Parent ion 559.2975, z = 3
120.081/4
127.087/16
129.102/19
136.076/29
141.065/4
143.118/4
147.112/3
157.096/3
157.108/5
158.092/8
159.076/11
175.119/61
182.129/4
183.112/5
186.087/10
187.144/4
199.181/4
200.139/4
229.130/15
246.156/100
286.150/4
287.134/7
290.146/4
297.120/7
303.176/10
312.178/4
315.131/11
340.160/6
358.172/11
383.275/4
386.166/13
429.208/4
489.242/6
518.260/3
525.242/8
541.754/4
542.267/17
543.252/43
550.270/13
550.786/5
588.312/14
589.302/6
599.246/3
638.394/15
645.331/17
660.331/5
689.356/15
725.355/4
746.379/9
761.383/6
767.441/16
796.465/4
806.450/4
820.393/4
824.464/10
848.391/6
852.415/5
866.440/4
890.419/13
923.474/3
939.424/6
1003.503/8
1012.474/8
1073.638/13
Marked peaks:
136.076: imm(Y)
157.108: y1-H2O
158.092: y1-NH3
175.119: y1
199.181: a2
286.150: y2-NH3
303.176: y2
383.275: b3
489.242: y3
588.312: y4
638.394: b6
645.331: y5
725.355: y12++
746.379: y6
767.441: b7
Sequences that fit:
- IIRPSAEYTGVE[Carbamidomethyl]QR (0.40)
- IIRPSAE[Carbamidomethyl]YTGVEQR (0.35)

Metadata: Sample organism: Pseudomonas aeruginosa BWHPSA046. Sample details: strain: PAO1; material: total cell lysate; extract: streptavidin enrichment of desthiobiotin-clicked proteins. For digestion, trypsin was used. Mass spectrometer: Q Exactive Plus. The peak lists were processed by MaxQuant, which moves fragments of known charge to their 1+ m/z.